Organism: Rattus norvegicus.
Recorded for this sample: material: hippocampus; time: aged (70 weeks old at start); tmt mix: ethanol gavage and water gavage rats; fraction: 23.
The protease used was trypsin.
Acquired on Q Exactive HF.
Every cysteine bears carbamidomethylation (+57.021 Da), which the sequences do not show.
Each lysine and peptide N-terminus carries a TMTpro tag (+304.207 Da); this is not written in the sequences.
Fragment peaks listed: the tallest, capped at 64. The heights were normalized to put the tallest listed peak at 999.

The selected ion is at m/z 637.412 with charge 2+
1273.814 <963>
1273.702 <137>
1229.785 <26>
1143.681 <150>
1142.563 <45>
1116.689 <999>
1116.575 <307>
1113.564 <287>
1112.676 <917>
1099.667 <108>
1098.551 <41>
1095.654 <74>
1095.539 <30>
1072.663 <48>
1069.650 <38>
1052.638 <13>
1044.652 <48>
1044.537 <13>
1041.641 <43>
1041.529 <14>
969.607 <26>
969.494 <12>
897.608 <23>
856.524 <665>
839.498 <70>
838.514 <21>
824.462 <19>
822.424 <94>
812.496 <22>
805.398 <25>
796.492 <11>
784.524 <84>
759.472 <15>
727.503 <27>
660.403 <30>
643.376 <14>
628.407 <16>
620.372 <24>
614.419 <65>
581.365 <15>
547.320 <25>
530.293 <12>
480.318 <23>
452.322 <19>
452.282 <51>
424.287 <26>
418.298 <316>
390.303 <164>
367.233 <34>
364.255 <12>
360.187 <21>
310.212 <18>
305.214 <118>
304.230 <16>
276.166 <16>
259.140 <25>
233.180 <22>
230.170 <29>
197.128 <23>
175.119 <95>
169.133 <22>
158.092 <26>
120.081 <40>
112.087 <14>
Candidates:
- IPVLGLTTR (confidence 0.99)
Monoisotopic mass: 1272.8090 Da
Matched intensity: 43%
Bonds covered: 8 of 8
Protein: Glutamate receptor ionotropic, NMDA 1 (Grin1, P35439)
Organism: Rattus norvegicus
Residues whose order the peaks leave open: none
Assignments: 112.09 [immonium R-NH3] | 158.09 [y1-NH3] | 175.12 [y1] | 259.14 [y2-NH3] | 276.17 [y2] | 305.21 [intact tag] | 310.21 [int. PVL] | 360.19 [y3-NH3] | 367.23 [int. PVLG] | 390.30 [a1] | 418.30 [b1] | 480.32 [int. PVLGL] | 530.29 [y5-NH3] | 547.32 [y5] | 581.37 [int. PVLGLT] | 614.42 [b3] | 628.41 [p-H2O²⁺] | 643.38 [y6-NH3] | 660.40 [y6] | 727.50 [b4] | 759.47 [y7] | 784.52 [b5] | 838.51 [y8-H2O] | 839.50 [y8-NH3] | 856.52 [y8] | 897.61 [b6] | 1273.81 [p]